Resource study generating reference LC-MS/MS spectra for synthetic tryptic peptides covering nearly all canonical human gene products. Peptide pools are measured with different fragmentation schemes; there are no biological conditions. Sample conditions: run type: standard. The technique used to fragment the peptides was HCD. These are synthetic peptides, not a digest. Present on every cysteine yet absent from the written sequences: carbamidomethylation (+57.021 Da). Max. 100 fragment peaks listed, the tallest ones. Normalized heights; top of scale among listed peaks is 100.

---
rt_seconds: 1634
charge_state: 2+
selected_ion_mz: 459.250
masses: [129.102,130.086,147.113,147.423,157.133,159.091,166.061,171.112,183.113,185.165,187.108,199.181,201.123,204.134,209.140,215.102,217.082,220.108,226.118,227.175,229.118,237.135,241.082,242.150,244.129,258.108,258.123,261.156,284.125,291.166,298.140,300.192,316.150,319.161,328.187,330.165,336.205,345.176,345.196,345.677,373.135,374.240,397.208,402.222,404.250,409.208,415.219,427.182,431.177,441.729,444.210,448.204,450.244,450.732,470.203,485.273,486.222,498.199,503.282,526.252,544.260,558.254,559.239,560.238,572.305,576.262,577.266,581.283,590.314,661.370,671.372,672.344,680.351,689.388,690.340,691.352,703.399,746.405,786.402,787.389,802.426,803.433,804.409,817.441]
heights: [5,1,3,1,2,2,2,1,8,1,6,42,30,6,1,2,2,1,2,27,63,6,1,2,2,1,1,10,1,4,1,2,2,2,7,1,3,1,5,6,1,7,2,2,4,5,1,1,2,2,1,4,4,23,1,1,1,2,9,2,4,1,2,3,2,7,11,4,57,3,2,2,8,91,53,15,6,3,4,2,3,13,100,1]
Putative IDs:
1) IDVSELNK | 99%
Mods: none | Formula: C39H68N10O15 | Bond coverage: 7 of 7 | Measured neutral mass: 916.485 Da | Order taken from the database: none
Annotation:
129.102	y1-H2O
130.086	y1-NH3
147.113	y1
187.108	internal VS
201.123	a2
215.102	internal DV
217.082	internal SE
229.118	b2
244.129	y2-NH3
261.156	y2
298.140	internal VSE-H2O
300.192	a3
316.150	internal VSE
328.187	b3
330.165	internal SEL
345.196	y6^2
374.240	y3
397.208	b4-H2O
415.219	b4
431.177	internal DVSE
444.210	internal SELN
450.244	precursor-H2O^2
485.273	y4-H2O
503.282	y4
526.252	b5-H2O
544.260	b5
572.305	y5-H2O
590.314	y5
671.372	y6-H2O
689.388	y6
786.402	y7-H2O
787.389	y7-NH3
804.409	y7